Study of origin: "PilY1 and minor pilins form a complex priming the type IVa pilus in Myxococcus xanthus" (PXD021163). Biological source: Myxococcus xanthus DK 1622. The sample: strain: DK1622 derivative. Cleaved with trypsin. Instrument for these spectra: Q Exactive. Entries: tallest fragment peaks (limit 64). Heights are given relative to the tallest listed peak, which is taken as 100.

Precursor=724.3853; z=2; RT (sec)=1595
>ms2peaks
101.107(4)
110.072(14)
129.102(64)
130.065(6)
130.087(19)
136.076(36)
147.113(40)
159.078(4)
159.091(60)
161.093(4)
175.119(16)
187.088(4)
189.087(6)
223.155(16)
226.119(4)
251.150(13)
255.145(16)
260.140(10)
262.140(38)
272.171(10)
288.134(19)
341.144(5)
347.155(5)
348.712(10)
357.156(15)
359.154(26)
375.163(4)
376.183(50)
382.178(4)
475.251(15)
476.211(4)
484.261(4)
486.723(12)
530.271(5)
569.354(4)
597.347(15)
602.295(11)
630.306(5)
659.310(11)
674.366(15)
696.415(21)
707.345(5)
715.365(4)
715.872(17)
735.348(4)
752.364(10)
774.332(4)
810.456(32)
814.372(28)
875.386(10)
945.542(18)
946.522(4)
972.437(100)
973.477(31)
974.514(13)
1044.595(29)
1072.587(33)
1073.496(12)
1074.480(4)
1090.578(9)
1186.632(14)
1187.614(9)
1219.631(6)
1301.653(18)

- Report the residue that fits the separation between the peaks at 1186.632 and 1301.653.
  The separation is 115.021, consistent with aspartate (D) at residue mass 115.027.

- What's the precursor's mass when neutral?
  A neutral mass of 1446.756 Da follows from (m/z − 1.00728) × 2.

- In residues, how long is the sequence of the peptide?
  Length: 12 residues.

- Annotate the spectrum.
  147.113 y1 +K | 262.140 y2 +D | 376.183 y3 +N | 475.251 y4 +V | 752.364 y6 +NY | 484.261 b4 | 597.347 b5 +I | 696.415 b6 +V | 348.712 b6^2 | 810.456 b7 +N | 1072.587 b9 +YV | 1186.632 b10 +N | 1301.653 b11 +D | 129.102 y1-H2O | 130.087 y1-NH3 | 359.154 y3-NH3 | 569.354 a5 | 1044.595 a9 | 715.872 parent-NH3^2 | 101.107 K immonium | 136.076 Y immonium

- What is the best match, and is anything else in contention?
  RAQQIVNYVNDK (confidence 99%)
Looks chimeric with: STWTPTDESGNPR, 2+, precursor 724.33. Ions: 175.119 y1 | 189.087 b2 | 272.171 y2 | 375.163 b3 | 476.211 b4 | 530.271 y5 | 659.310 y6 | 875.386 y8 | 972.437 y9